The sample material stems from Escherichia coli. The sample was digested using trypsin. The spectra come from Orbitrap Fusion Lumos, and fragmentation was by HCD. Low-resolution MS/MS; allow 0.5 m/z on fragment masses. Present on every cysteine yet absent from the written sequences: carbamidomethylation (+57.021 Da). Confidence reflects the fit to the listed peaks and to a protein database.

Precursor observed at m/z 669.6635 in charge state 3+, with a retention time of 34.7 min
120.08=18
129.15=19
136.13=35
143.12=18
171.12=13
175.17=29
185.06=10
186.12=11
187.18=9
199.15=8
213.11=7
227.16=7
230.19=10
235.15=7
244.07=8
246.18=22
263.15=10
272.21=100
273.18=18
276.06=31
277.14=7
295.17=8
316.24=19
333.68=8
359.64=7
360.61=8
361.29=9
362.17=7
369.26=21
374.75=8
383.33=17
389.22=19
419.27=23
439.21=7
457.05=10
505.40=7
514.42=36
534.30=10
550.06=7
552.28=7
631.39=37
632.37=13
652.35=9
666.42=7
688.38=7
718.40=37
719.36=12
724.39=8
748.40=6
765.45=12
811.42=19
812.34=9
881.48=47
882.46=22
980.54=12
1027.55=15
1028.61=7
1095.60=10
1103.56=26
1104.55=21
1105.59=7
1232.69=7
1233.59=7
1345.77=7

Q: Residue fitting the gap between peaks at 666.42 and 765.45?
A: Measured gap 99.03 versus residue mass 99.07: a match to valine (V).

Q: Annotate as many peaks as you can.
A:
120.08,imm(F)
136.13,imm(Y)
175.17,y1
213.11,b2-NH3
230.19,b2
316.24,y5++
333.68,b6++
359.64,y6++
383.33,b7++
419.27,y3
457.05,b8++
505.40,b9-H2O++
514.42,b9++
534.30,y4
631.39,y5
632.37,y5 iso1
666.42,b6
718.40,y6
719.36,y6 iso1
748.40,b7-NH3
765.45,b7
881.48,y7
882.46,y7 iso1
980.54,y8
1027.55,b9
1028.61,b9 iso1
1095.60,y9

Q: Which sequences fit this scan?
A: KTHNQGVFDVYSPDMLR
Conf.: 99%

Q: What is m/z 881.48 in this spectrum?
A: The peak at m/z 881.48 belongs to y7, i.e. the last 7 residues (YSPDMLR), charge 1+.

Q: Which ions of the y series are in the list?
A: y1, y3, y4, y5, y6, y7, y8 and y9.

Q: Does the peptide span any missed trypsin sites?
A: After K1; 1 in total.